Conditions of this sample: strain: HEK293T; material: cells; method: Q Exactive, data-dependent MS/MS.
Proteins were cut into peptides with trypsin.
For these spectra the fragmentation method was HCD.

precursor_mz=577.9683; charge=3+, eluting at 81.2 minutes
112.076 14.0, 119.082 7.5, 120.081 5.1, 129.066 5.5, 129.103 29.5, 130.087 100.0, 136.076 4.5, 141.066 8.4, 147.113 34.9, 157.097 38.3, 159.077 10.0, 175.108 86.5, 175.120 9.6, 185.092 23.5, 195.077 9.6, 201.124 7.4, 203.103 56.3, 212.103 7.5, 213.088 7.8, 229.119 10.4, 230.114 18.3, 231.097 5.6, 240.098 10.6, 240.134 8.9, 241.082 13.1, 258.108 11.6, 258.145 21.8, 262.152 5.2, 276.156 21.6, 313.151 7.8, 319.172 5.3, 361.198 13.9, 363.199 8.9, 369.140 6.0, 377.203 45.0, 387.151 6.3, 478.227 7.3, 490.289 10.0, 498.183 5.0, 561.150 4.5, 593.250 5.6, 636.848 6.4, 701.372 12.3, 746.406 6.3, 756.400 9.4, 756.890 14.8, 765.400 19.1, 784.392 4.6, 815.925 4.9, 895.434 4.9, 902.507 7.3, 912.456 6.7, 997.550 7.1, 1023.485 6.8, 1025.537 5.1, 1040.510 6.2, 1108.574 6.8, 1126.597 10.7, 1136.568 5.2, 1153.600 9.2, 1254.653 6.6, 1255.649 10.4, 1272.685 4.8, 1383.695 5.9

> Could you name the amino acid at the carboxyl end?
Lysine, K.

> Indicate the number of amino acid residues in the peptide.
The peptide has 14 residues.

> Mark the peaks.
147.113 (y1 +K); 276.156 (y2 +E); 377.203 (y3 +T); 490.289 (y4 +I); 746.406 (y6 +QQ); 902.507 (y7 +R); 1272.685 (y10 +EQL); 636.848 (y10²⁺); 701.372 (y11²⁺ +E); 765.400 (y12²⁺ +Q); 815.925 (y13²⁺ +T); 203.103 (b2 +TT); 129.103 (y1-H2O); 130.087 (y1-NH3); 258.145 (y2-H2O); 756.400 (y12-H2O²⁺); 756.890 (y12-NH3²⁺); 185.092 (b2-H2O); 313.151 (b3-H2O); 784.392 (b13-H2O²⁺); 175.108 (a2); 212.103 (internal-TQ-H2O); 213.088 (internal-TE-H2O); 230.114 (internal-TQ); 231.097 (internal-TE); 240.098 (internal-QE-H2O); 258.108 (internal-QE); 369.140 (internal-QEE-H2O); 387.151 (internal-QEE)

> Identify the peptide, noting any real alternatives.
  TTQEEQLRQQITEK: 99%

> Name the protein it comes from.
Nucleoprotein TPR (TPR, P12270), residues 1536 to 1549.